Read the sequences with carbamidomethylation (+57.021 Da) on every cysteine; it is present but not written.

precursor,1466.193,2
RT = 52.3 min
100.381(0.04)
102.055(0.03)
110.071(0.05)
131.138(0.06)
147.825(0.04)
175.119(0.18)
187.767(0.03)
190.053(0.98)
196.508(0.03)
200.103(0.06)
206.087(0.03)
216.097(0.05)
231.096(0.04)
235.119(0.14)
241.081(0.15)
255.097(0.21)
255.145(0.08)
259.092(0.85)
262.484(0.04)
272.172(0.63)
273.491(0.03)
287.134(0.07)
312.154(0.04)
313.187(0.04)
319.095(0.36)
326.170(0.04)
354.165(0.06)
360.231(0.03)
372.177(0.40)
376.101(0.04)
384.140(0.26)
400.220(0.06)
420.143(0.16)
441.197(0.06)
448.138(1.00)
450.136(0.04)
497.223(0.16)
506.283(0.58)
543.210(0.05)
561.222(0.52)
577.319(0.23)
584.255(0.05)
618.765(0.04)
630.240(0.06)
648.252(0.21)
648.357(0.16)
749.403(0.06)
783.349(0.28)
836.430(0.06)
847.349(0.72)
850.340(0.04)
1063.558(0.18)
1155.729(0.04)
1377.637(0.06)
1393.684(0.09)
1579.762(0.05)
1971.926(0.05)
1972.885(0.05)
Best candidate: (ac)-M(ox)EELSQALASSFSVSQDLNSTAAPHPR
Est. probability: 0.99
Elemental formula: C123H195N35O46S; Calculated monoisotopic mass: 2930.3716 Da; Matched intensity: 91%; Source protein: Snurportin-1 (SNUPN, O95149); Location: 1-27; Organism: Homo sapiens; Measured neutral mass: 2930.371 Da; Residues the ladder does not order: Q6-A7, L8-V14, S15-D17, L18-N19, P24-H25
Peak assignments:
y1+: 175.119
y2+: 272.172
y4+: 506.283
y5+: 577.319
y6+: 648.357
y7+: 749.403
y8+: 836.430
y10+: 1063.558
y13+: 1393.684
b1+: 190.053
b2+: 319.095
b3+: 448.138
b4+: 561.222
b5+: 648.252
b7+: 847.349
y2-NH3+: 255.145
b2-CH4SO+: 255.097
b3-CH4SO+: 384.140
b4-CH4SO+: 497.223
b4-H2O+: 543.210
b5-CH4SO+: 584.255
b5-H2O+: 630.240
b7-CH4SO+: 783.349
a3+: 420.143
internal QA: 200.103
internal SQ: 216.097
internal EE-CO: 231.096
internal PH: 235.119
internal EE-H2O: 241.081
internal EE: 259.092
internal SQA: 287.134
internal QAL: 313.187
internal EEL-H2O: 354.165
internal EEL: 372.177
internal LSQA: 400.220
Imm-E: 102.055
Imm-H: 110.071

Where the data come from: The biological source of the sample is Homo sapiens. Conditions of this sample: strain: U1810; material: lung cancer cell line cells; time: 32 h after transfection; method: TMT-10plex, HiRIEF, Q Exactive. The peptides result from digestion with trypsin. Fragmentation: HCD.